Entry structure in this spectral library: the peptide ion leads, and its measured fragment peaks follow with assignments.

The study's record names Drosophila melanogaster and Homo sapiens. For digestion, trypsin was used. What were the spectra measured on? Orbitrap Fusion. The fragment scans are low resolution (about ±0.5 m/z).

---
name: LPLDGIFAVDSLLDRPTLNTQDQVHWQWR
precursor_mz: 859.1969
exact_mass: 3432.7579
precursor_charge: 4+
ms2:
  120.12: 15  # Imm-F
  183.09: 29  # a2
  207.11: 8
  211.10: 31  # b2
  235.11: 11
  286.15: 16
  326.12: 21
  361.22: 8  # y2
  383.15: 15
  406.79: 21  # y5^2
  439.14: 12  # b4
  456.31: 8  # y6^2
  468.21: 11
  489.24: 8  # y3
  496.16: 17  # b5
  581.27: 13
  609.30: 10  # b6
  631.36: 10
  675.35: 14  # y4
  690.47: 16
  702.29: 18
  725.65: 13
  752.41: 10
  756.33: 10  # b7
  761.27: 13
  773.28: 13
  797.05: 16
  798.13: 9
  799.00: 15
  812.30: 21  # y5
  813.36: 15
  821.09: 8
  826.72: 11
  827.55: 9
  831.19: 100
  832.43: 13
  844.33: 16
  854.55: 14
  869.93: 22  # y21^3
  893.62: 35  # y22^3
  894.45: 8
  906.63: 10
  911.54: 27  # y6
  915.36: 15
  936.88: 13
  942.74: 81  # y23^3
  974.65: 8
  980.34: 11  # y24^3
  982.86: 14  # y15^2 or b26^3
  986.42: 9
  994.44: 10
  999.09: 19
  1000.00: 12
  1007.23: 9
  1037.86: 35  # y26^3
  1040.48: 9  # y16^2
  1049.31: 11
  1075.42: 19  # y27^3
  1097.23: 11  # y17^2
  1105.15: 14
  1106.12: 9
  1107.57: 9
  1154.20: 10
  1197.34: 13  # y19^2
Confidence: very high, 99%

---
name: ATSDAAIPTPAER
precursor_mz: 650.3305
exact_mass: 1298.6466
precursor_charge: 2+
ms2:
  120.05: 4
  129.12: 13
  136.05: 7
  147.06: 6
  171.09: 5
  173.07: 6  # b2
  175.13: 11  # y1
  185.14: 4
  187.15: 5
  189.05: 11
  199.14: 8
  217.07: 12
  219.15: 5
  244.16: 5
  251.05: 5
  258.08: 5
  266.15: 5
  267.17: 5
  274.09: 6
  276.13: 13
  327.16: 5
  345.07: 7
  357.12: 8
  375.12: 4
  391.11: 4
  410.25: 5
  428.10: 9  # b5-H2O
  446.16: 6  # b5
  447.04: 7
  455.14: 4  # y4-NH3
  472.19: 8  # y4
  499.19: 11  # b6-H2O
  517.17: 10  # b6
  518.13: 5
  537.15: 9
  538.18: 5
  550.32: 5
  588.27: 6
  594.29: 4
  603.21: 4
  612.21: 6  # b7-H2O
  630.26: 5  # b7
  632.24: 4
  641.40: 9  # parent-H2O^2
  642.29: 4
  653.29: 4  # y6-NH3
  666.21: 4
  667.20: 4
  670.24: 100  # y6
  671.26: 24  # y6 M+1
  700.20: 5
  753.26: 20
  754.23: 10
  783.30: 23  # y7
  784.27: 8  # y7 M+1
  852.32: 6
  854.33: 19  # y8
  855.39: 6  # y8 M+1
  925.34: 7
  967.31: 5
  987.36: 4
  1082.38: 9
  1083.32: 5
  1084.43: 4
Confidence: very high, 99%

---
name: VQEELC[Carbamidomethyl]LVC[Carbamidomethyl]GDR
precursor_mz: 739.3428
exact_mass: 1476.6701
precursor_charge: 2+
ms2:
  117.09: 34
  120.01: 82
  129.04: 98
  130.03: 54
  136.03: 64
  147.05: 61
  157.07: 40  # y1-H2O
  159.03: 45
  175.12: 49  # y1
  185.11: 52
  187.09: 34
  199.06: 39
  213.07: 28
  215.20: 30
  228.08: 83  # b2
  233.15: 83
  242.15: 32
  261.02: 38
  272.05: 33
  294.13: 34
  333.15: 88
  357.12: 28  # b3
  358.10: 30
  377.16: 33
  390.09: 28
  445.83: 72
  472.14: 28
  486.22: 30  # b4
  487.27: 32
  489.15: 29  # y4-H2O
  490.20: 37
  507.17: 39  # y4
  534.70: 44
  543.17: 50
  545.14: 30
  606.14: 41  # y5
  613.98: 28
  633.38: 40
  642.14: 31
  665.17: 30
  686.52: 32
  690.10: 53
  716.31: 36
  719.19: 36  # y6
  722.24: 28
  729.43: 36
  730.46: 36  # parent-H2O^2
  733.28: 29
  802.30: 29
  810.32: 30
  819.31: 47
  849.49: 31
  879.31: 100  # y7
  970.76: 29
  972.40: 44
  973.34: 63
  992.34: 65  # y8
  993.43: 32  # y8 M+1
  994.46: 35
  1002.33: 28
  1071.46: 30
  1072.39: 32
  1121.39: 42  # y9
  1250.47: 58  # y10
Confidence: very high, 99%

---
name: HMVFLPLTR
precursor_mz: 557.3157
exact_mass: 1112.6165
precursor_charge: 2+
ms2:
  110.20: 20
  120.14: 50  # Imm-F
  129.14: 12
  130.05: 9
  136.10: 7
  138.05: 5
  144.11: 10
  147.19: 6
  159.10: 38
  171.06: 10
  175.10: 18  # y1
  177.07: 21
  183.14: 7
  187.11: 12
  189.12: 6
  193.07: 58
  199.15: 6
  205.10: 10
  211.14: 6
  215.10: 5
  217.13: 12
  241.10: 16  # a2
  249.13: 10
  259.15: 5  # y2-NH3
  269.11: 70  # b2
  270.10: 7
  276.10: 7  # y2
  277.08: 12
  350.16: 26  # b3-H2O
  351.16: 5  # b3-H2O M+1
  352.07: 5
  359.14: 7
  368.14: 13  # b3
  375.22: 9
  469.20: 12  # y4-NH3
  470.13: 5  # y4-NH3 M+1
  472.27: 6
  486.26: 23  # y4
  487.26: 8
  506.29: 13
  548.32: 10  # parent-H2O^2
  549.03: 6
  560.31: 6
  571.31: 7
  577.21: 6
  599.29: 16  # y5
  600.40: 7  # y5 M+1
  628.32: 5  # b5
  634.27: 55
  672.21: 5
  675.25: 13
  676.26: 5
  711.36: 6
  745.25: 5
  746.30: 46  # y6
  747.33: 19  # y6 M+1
  763.29: 35
  824.57: 9
  845.42: 100  # y7
  846.39: 46  # y7 M+1
  856.57: 6
  910.29: 24
  976.49: 51  # y8
  977.47: 28  # y8 M+1
Confidence: very high, 99%

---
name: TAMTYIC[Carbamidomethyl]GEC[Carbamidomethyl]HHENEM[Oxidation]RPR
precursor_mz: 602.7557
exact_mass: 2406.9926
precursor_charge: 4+
ms2:
  129.17: 18
  136.14: 45  # Imm-Y
  145.06: 100  # a2
  160.04: 13
  173.11: 56  # b2
  175.14: 14  # y1
  205.13: 13
  215.09: 11
  233.13: 13
  237.08: 48
  249.11: 28
  265.10: 24
  272.20: 23  # y2
  347.18: 14
  378.11: 19
  502.20: 11
  504.83: 12
  510.72: 13
  523.26: 14
  543.25: 64
  544.17: 13
  555.60: 29
  570.86: 27
  571.86: 14
  576.54: 34  # y13^3
  577.36: 24
  579.17: 14
  581.47: 15
  593.00: 12
  593.87: 17
  609.47: 11
  614.47: 37  # y14^3
  663.52: 12
  668.74: 30
  671.43: 16
  677.38: 14
  683.39: 11
  691.35: 12  # y10^2
  692.31: 12
  696.82: 16
  702.45: 25  # y16^3
  740.20: 12
  746.55: 13
  752.32: 26
  753.24: 13
  776.46: 23
  784.50: 47  # y12^2
  785.35: 18
  832.45: 60
  833.31: 35
  856.48: 37
  857.29: 17
  864.41: 88  # y13^2
  865.33: 58
  880.30: 11  # b8-H2O
  888.93: 32
  889.88: 21
  912.58: 12
  913.41: 17
  920.98: 50  # y14^2
  921.89: 35
  970.53: 15
  1002.52: 17  # y15^2
  1003.35: 16
Confidence: high, 95%